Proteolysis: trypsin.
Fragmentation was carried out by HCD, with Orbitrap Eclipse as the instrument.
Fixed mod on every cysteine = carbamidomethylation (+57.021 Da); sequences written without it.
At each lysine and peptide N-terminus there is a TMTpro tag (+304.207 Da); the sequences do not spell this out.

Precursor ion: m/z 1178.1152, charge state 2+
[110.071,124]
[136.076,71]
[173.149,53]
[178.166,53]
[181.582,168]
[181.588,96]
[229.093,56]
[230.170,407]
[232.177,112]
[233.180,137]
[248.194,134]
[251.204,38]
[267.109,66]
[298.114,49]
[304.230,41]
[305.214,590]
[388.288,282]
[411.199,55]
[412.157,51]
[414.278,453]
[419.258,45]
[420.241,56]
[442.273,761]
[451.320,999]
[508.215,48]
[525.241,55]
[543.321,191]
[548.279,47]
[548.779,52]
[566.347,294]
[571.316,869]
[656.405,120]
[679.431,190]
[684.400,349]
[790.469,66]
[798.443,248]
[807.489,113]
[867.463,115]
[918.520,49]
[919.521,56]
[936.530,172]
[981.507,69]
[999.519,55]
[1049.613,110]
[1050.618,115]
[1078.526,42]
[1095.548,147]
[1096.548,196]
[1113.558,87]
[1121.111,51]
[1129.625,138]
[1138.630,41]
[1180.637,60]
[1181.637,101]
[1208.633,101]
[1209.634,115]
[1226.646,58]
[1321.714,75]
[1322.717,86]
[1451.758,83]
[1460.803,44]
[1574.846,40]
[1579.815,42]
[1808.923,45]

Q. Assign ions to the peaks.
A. {"y(1)": 451.320, "y(2)": 566.347, "y(3)": 679.431, "y(4)": 807.489, "y(5)": 936.530, "y(6)": 1049.613, "b(1)": 442.273, "b(2)": 571.316, "b(3)": 684.400, "b(4)": 798.443, "y(4)-NH3": 790.469, "y(5)-H2O": 918.520, "b(5)-H3PO4": 867.463, "b(6)-H3PO4": 981.507, "b(7)-H3PO4": 1095.548, "b(7)-H3PO4 2+": 548.279, "b(8)-H3PO4": 1208.633, "b(9)-H3PO4": 1321.714, "a(1)": 414.278, "a(2)": 543.321, "a(3)": 656.405, "int(NN)": 229.093, "immonium H": 110.071, "cleaved tag": 305.214, "b(7)-H3PO4 2+ iso1": 548.779, "y(5)-H2O iso1": 919.521, "y(6) iso1": 1050.618, "b(7)-H3PO4 iso1": 1096.548, "b(8)-H3PO4 iso1": 1209.634, "b(9)-H3PO4 iso1": 1322.717}

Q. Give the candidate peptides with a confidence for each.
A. HEINS(ph)NNIIEQLDK (prob. 99%)

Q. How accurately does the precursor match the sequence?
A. The expected m/z is 1178.1137, making the error +1.3 ppm.

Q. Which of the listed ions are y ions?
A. y1, y2, y3, y4, y5 and y6.